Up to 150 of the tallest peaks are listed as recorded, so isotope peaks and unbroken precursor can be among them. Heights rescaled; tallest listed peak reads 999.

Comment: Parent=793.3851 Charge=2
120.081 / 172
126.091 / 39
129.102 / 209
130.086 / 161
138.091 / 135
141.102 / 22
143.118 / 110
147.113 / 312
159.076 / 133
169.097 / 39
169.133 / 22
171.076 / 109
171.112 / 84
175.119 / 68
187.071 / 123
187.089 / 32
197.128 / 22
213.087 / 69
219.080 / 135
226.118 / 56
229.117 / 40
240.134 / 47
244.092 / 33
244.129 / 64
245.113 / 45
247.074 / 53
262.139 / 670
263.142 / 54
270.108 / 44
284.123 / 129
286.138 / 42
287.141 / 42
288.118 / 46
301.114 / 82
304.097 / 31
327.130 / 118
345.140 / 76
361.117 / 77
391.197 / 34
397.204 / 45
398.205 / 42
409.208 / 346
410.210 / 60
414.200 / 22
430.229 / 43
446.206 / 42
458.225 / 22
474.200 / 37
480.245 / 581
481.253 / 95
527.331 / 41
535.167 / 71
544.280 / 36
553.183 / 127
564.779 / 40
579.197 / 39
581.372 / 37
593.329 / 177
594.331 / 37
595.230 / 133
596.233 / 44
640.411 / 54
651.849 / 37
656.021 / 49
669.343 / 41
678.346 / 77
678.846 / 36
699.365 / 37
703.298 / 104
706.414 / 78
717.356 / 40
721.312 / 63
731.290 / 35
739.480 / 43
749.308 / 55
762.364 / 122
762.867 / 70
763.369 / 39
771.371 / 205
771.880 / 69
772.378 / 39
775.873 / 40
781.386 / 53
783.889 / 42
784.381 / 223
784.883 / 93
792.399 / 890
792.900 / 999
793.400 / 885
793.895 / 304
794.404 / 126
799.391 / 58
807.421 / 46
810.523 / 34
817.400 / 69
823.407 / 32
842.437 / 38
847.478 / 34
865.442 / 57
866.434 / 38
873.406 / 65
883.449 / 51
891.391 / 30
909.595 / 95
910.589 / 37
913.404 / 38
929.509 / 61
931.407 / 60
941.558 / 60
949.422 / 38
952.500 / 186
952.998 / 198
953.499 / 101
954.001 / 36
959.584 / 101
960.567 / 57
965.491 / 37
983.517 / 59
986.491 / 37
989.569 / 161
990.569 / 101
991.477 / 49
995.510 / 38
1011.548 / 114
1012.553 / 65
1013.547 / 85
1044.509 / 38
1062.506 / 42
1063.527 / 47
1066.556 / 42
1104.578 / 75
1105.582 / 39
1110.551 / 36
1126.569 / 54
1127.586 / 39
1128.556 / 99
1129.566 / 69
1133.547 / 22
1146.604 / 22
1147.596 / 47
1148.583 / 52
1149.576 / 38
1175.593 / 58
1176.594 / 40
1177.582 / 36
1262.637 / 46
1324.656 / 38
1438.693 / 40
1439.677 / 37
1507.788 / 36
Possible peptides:
- DATGIDPVSLIAFDK plus an aluminium ion in place of three protons (+23.958 Da), site not determined [90%]
Peaks accounted for: 262.139 y2, 480.245 y4, 409.208 y3, 147.113 y1, 784.381 prec-H2O 2+, 129.102 y1-H2O, 593.329 y5, 120.081 imm(F), 989.569 y9, 130.086 y1-NH3, 159.076 a2, 187.071 b2, 327.130 b4-H2O, 143.118 internal-GI-CO, 990.569 y9 isotope, 1128.556 y10, 481.253 y4 isotope, 784.883 prec-H2O 2+ isotope, 171.112 internal-GI, 706.414 y6, 345.140 b4, 1129.566 y10 isotope, 244.129 y2-H2O, 410.210 y3 isotope, 263.142 y2 isotope, 288.118 b3, 245.113 y2-NH3, 270.108 b3-H2O, 430.229 a5, 564.779 y10 2+, 579.197 b6-H2O, 594.331 y5 isotope, 1110.551 y10-H2O, 391.197 y3-H2O, 169.133 internal-PV-CO, 458.225 b5, 197.128 internal-PV

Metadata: Conditions of this sample: method: data-dependent acquisition. Cleavage enzyme: trypsin. The data were collected using HCD fragmentation.